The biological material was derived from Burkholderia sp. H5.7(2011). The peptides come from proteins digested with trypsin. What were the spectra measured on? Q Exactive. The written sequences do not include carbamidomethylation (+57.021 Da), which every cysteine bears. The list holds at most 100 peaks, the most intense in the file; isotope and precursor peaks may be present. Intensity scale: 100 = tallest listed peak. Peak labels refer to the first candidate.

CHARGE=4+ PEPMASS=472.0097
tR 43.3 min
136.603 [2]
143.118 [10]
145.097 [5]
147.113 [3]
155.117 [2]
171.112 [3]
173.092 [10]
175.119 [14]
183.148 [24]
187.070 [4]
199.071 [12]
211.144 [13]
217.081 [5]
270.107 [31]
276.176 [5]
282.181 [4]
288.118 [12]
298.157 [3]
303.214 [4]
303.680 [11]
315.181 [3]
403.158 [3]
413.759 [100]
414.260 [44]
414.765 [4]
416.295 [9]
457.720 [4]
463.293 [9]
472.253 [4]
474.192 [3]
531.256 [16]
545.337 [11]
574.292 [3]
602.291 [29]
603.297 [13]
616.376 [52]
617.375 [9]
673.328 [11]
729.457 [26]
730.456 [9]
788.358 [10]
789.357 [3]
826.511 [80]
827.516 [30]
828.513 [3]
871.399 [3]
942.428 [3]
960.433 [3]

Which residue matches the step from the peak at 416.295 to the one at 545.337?
A difference of 129.042 is observed; it matches glutamate (E), residue mass 129.043.

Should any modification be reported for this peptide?
No modifications to list.

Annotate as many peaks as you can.
413.759,y7++
826.511,y7+
616.376,y5+
414.260,y7++ 13C
270.107,int. TDA-H2O
827.516,y7+ 13C
602.291,b5+
729.457,y6+
183.148,int. PL-CO
531.256,b4+
175.119,y1+
211.144,int. PL
603.297,b5+ 13C
288.118,int. TDA
199.071,int. TD-H2O
545.337,y4+
673.328,b6+
788.358,b7+
173.092,int. TA
143.118,int. AV-CO
463.293,y8++
617.375,y5+ 13C
730.456,y6+ 13C
416.295,y3+
276.176,y7+++
217.081,int. TD
145.097,int. TA-CO
414.765,y7++ 13C2
187.070,int. DA
282.181,int. PLA
303.214,y2+
828.513,y7+ 13C2
942.428,b9-H2O+
315.181,b2+
960.433,b9+
574.292,a5+
298.157,b2-NH3+
871.399,b8-H2O+
789.357,b7+ 13C
403.158,int. WTD
171.112,int. AV

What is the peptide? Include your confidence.
KWTDAADTAVPLAELKR
Probability: 99%

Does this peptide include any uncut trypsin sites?
2 in total, after K1 and K16.

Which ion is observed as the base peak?
You are looking at y7++ at m/z 413.759, which corresponds to the last 7 residues (PLAELKR), charge 2+.

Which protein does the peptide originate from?
2-oxoglutarate dehydrogenase E1 component (E3D37_08625, A0AAX2RVS6, Burkholderia cepacia), residues 549 to 565; it is shared, with other genes numbering 4.

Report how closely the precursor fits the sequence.
Compared with the calculated m/z (472.0099), the error amounts to -0.4 ppm.